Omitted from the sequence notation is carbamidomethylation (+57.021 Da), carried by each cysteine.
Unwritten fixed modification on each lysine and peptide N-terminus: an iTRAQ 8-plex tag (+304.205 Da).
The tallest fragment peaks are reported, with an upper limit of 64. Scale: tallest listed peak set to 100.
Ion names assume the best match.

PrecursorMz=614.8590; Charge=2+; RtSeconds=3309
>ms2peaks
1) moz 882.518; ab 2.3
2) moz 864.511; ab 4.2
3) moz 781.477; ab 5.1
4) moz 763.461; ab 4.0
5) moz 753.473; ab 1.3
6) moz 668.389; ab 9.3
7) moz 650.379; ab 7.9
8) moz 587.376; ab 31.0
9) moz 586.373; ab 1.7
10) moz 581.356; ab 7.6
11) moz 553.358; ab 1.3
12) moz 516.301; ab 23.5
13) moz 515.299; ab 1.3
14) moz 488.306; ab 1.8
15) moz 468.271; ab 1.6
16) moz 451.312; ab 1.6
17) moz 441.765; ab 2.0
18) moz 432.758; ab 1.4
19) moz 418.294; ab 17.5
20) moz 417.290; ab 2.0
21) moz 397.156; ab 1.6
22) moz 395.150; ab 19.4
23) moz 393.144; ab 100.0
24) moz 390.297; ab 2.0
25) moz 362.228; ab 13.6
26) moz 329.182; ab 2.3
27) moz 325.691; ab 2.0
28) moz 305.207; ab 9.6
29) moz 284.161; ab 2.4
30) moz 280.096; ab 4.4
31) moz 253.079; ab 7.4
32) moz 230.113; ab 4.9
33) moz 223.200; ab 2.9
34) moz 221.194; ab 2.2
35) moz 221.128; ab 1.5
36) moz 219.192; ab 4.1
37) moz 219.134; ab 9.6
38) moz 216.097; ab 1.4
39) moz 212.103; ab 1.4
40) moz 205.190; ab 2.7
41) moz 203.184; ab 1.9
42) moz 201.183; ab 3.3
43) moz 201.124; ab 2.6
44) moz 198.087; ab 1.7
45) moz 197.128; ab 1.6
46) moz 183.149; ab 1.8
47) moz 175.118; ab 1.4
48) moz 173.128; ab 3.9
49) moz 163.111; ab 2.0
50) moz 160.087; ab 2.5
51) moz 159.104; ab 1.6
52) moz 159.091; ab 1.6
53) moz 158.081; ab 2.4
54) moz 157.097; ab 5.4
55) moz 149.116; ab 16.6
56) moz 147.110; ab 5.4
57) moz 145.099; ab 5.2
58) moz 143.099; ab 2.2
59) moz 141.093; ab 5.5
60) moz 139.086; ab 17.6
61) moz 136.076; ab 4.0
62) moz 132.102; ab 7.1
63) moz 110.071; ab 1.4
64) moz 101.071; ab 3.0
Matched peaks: 132.10: y1 +L | 219.13: y2 +S | 418.29: b1 +I | 581.36: b2 +Y | 668.39: b3 +S | 781.48: b4 +L | 882.52: b5 +T | 201.12: y2-H2O | 329.18: y3-H2O | 650.38: b3-H2O | 763.46: b4-H2O | 864.51: b5-H2O | 390.30: a1 | 553.36: a2 | 753.47: a4 | 101.07: imm Q | 136.08: imm Y
Interpretation: IYSLTQSL - firm, 99%
Elemental formula: C49[13C]7H93N12[15N]O17
Precursor mass error: +1.4 ppm
Neutral mass: 1227.703 Da
Specificity: one end was not made by the enzyme

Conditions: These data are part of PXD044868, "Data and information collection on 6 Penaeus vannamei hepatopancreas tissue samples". Sample: Penaeus vannamei. Conditions of this sample: material: hepatopancreas; treatment: white spot syndrome virus infection; time: 12 h post infection. Protease used: trypsin. The mass spectrometer used for acquisition was Q Exactive HF.